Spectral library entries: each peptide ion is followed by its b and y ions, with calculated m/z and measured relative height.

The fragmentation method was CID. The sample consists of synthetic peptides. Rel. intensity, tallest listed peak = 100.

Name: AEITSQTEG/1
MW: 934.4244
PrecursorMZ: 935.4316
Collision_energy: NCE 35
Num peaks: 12
306.130 1 y(3)
314.171 2 b(3)
415.219 4 b(4)
434.188 6 y(4)
502.251 6 b(5)
521.220 9 y(5)
622.268 20 y(6)
630.309 35 b(6)
731.357 53 b(7)
735.352 16 y(7)
860.400 100 b(8)
864.395 1 y(8)

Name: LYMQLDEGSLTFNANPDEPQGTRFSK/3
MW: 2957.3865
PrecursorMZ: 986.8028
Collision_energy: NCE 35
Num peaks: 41
381.213 3 y(3)
408.195 1 b(3)
460.751 9 y(8)++
525.272 6 y(9)++
536.254 4 b(4)
537.314 4 y(4)
582.786 4 y(10)++
631.312 37 y(11)++
649.338 13 b(5)
688.334 10 y(12)++
695.383 6 y(6)
764.365 4 b(6)
780.874 10 y(14)++
823.442 7 y(7)
854.408 17 y(15)++
893.407 9 b(7)
904.932 14 y(16)++
920.495 13 y(8)
950.429 14 b(8)
961.474 11 y(17)++
1004.990 6 y(18)++
1033.500 49 y(19)++
1037.461 9 b(9)
1049.537 9 y(9)
1098.022 16 y(20)++
1150.545 3 b(10)
1155.535 100 y(21)++
1164.564 3 y(10)
1212.077 70 y(22)++
1251.593 4 b(11)
1261.617 9 y(11)
1276.107 46 y(23)++
1289.598 4 b(23)++
1341.627 53 y(24)++
1363.132 1 b(24)++
1375.660 1 y(12)
1398.661 6 b(12)
1406.648 1 b(25)++
1423.159 6 y(25)++
1697.784 7 b(15)
1909.864 1 b(17)

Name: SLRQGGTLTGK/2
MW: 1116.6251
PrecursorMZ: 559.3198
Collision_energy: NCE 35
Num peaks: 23
201.123 8 b(2)
204.134 17 y(2)
260.160 4 y(5)++
305.182 28 y(3)
357.224 15 b(3)
407.233 2 b(8)++
418.266 8 y(4)
457.756 21 b(9)++
459.262 9 y(9)++
485.283 11 b(4)
486.267 9 b(10)++
515.804 6 y(10)++
519.314 11 y(5)
542.305 100 b(5)
576.335 6 y(6)
599.326 6 b(6)
633.357 13 y(7)
700.374 17 b(7)
761.415 21 y(8)
813.458 47 b(8)
914.505 38 b(9)
917.516 6 y(9)
971.527 36 b(10)

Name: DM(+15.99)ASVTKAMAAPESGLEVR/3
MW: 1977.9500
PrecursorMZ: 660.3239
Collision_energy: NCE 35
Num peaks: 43
258.661 1 y(4)++
263.070 9 b(2)
274.187 10 y(2)
287.171 1 y(5)++
330.687 2 y(6)++
334.107 3 b(3)
395.209 1 y(7)++
403.230 6 y(3)
410.697 3 b(8)++
421.139 2 b(4)
443.735 86 y(8)++
476.217 5 b(9)++
479.254 17 y(9)++
511.736 22 b(10)++
514.772 3 y(10)++
516.314 7 y(4)
520.207 4 b(5)
547.254 60 b(11)++
573.336 21 y(5)
580.292 4 y(11)++
595.781 10 b(12)++
615.811 12 y(12)++
621.255 34 b(6)
679.858 4 y(13)++
703.818 9 b(14)++
730.382 13 y(14)++
732.329 9 b(15)++
749.350 10 b(7)
779.917 8 y(15)++
788.871 5 b(16)++
789.410 15 y(7)
820.387 7 b(8)
823.433 16 y(16)++
853.392 9 b(17)++
858.951 25 y(17)++
886.463 100 y(8)
902.926 5 b(18)++
932.469 2 y(18)++
951.427 5 b(9)
957.500 8 y(9)
1022.465 9 b(10)
1028.537 5 y(10)
1093.502 41 b(11)

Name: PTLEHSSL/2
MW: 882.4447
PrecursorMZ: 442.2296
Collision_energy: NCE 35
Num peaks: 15
132.102 7 y(1)
199.108 40 b(2)
219.134 34 y(2)
289.650 28 b(5)++
306.166 19 y(3)
312.192 7 b(3)
333.166 50 b(6)++
343.179 2 y(6)++
376.682 84 b(7)++
572.267 19 y(5)
578.293 69 b(5)
665.325 33 b(6)
685.352 100 y(6)
752.357 22 b(7)
786.399 59 y(7)